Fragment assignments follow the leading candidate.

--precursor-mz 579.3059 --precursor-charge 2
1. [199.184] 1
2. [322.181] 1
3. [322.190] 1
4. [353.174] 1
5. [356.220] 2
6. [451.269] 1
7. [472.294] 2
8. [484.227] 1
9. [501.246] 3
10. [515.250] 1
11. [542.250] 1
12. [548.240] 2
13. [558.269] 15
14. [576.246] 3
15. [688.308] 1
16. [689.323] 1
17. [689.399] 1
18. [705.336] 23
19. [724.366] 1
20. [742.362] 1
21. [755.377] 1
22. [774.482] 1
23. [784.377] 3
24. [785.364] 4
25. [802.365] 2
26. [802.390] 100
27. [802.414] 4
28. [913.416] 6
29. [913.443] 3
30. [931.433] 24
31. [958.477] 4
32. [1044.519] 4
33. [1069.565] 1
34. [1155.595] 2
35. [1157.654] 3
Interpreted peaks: 501.246 (y3) | 558.269 (y4) | 705.336 (y5) | 353.174 (y5²⁺) | 802.390 (y6) | 931.433 (y7) | 1044.519 (y8) | 356.220 (b3) | 484.227 (y3-NH3) | 688.308 (y5-NH3) | 785.364 (y6-NH3) | 913.416 (y7-H2O) | 802.414 (b7-H2O) | 199.184 (a2)
Candidate: LLEPFGYYR
Confidence: confident
Alternative assignments: none close
Calculated mass: 1156.5917 Da; Mass error: +4.8 ppm; Explained intensity: 83%; Order not shown by the fragments: Y7-R9

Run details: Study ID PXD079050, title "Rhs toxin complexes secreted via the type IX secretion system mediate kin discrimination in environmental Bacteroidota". Sample species: Chryseobacterium nematophagum. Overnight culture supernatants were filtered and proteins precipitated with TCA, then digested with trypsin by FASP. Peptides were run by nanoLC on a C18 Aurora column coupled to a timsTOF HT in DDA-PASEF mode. Experimental condition: material: culture supernatant (secreted proteins); time: overnight culture; extract: TCA precipitation. Proteins were cut into peptides with trypsin. The data come from timsTOF HT.